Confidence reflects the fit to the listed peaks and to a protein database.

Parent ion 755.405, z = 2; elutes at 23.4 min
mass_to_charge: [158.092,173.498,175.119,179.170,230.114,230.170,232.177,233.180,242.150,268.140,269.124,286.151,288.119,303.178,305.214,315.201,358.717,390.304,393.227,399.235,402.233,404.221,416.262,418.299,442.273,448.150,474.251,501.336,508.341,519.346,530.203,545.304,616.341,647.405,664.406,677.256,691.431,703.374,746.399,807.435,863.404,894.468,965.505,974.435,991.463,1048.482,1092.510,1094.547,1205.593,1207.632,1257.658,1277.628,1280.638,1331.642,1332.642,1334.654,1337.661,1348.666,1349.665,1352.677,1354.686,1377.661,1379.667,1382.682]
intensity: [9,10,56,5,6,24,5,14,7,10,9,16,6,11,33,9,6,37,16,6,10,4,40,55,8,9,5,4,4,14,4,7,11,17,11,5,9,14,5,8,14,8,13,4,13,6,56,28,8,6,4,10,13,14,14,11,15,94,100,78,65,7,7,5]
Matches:
1. (+304.21)-ITQC(+57.02)SAEIQR | 0.99
Modifications: a TMTpro tag on the N-terminus and carbamidomethylation on C4
Elemental formula: C56[13C]7H109N17[15N]2O21S
Monoisotopic mass: 1508.7942 Da
Intensity explained: 44%
Bond coverage: 9 of 9
Protein: Syntaxin-7 (Stx7, O70257)
Interpreted peaks: 158.09: y1-NH3, 175.12: y1, 286.15: y2-NH3, 288.12: int. SAE, 303.18: y2, 305.21: tag ion, 390.30: a1, 399.24: y3-NH3, 416.26: y3, 418.30: b1, 448.15: int. C(+57.02)SAE, 501.34: b2-H2O, 519.35: b2, 545.30: y4, 616.34: y5, 647.41: b3, 703.37: y6, 746.40: prec-H2O²⁺, 807.44: b4, 863.40: y7, 894.47: b5, 965.51: b6, 974.44: y8-NH3, 991.46: y8, 1092.51: y9, 1094.55: b7, 1207.63: b8

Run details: Taxon: Rattus norvegicus. Conditions of this sample: material: whole brain. Peptides were produced with trypsin as the protease. Recorded with HCD fragmentation (instrument: Orbitrap Fusion).